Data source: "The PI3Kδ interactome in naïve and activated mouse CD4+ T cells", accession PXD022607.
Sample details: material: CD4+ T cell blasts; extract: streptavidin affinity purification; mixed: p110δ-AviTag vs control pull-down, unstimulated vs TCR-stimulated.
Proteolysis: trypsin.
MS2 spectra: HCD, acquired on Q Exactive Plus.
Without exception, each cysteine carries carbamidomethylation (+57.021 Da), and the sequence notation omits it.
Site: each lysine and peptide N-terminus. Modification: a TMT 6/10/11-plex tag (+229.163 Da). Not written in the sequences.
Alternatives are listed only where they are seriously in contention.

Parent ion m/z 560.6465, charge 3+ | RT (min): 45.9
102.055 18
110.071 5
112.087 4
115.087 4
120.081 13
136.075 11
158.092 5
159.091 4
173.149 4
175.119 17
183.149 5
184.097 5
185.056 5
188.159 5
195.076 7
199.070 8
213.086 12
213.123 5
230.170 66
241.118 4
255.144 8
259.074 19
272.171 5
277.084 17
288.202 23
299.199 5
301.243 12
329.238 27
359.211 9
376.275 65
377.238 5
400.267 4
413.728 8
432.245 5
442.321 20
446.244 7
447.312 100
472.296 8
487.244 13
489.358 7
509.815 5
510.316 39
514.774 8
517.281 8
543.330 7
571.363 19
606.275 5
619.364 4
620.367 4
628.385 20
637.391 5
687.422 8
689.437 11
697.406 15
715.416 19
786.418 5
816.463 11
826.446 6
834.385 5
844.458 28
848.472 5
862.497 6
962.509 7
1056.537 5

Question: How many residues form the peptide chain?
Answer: 11 residues in total.

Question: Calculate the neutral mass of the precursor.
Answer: Evaluating 3 × (m/z − 1.00728) gives 1678.918 Da.

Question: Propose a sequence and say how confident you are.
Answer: VIEGSEM[Oxidation]ELAK
Estimated confidence: 0.99

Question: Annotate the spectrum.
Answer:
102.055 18 Imm-E
110.071 5 ?
112.087 4 ?
115.087 4 ?
120.081 13 ?
136.075 11 ?
158.092 5 ?
159.091 4 ?
173.149 4 ?
175.119 17 ?
183.149 5 ?
184.097 5 ?
185.056 5 ?
188.159 5 ?
195.076 7 ?
199.070 8 ?
213.086 12 ?
213.123 5 ?
230.170 66 whole tag
241.118 4 ?
255.144 8 ?
259.074 19 int(EM[Oxidation]-H2O)
272.171 5 ?
277.084 17 int(EM[Oxidation])
288.202 23 ?
299.199 5 ?
301.243 12 a1
329.238 27 b1
359.211 9 ?
376.275 65 y1
377.238 5 ?
400.267 4 ?
413.728 8 ?
432.245 5 ?
442.321 20 b2
446.244 7 ?
447.312 100 y2
472.296 8 ?
487.244 13 ?
489.358 7 ?
509.815 5 ?
510.316 39 ?
514.774 8 ?
517.281 8 ?
543.330 7 ?
571.363 19 b3
606.275 5 ?
619.364 4 ?
620.367 4 ?
628.385 20 b4
637.391 5 ?
687.422 8 a5
689.437 11 y4
697.406 15 b5-H2O
715.416 19 b5
786.418 5 ?
816.463 11 a6
826.446 6 b6-H2O
834.385 5 ?
844.458 28 b6
848.472 5 ?
862.497 6 ?
962.509 7 ?
1056.537 5 b8-CH4SO

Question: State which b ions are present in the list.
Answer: b1, b2, b3, b4, b5 and b6.

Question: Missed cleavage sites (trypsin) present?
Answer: No.

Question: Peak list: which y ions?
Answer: y1, y2 and y4.

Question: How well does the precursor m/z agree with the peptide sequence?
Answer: Theoretical m/z 560.6478; mass error -2.4 ppm.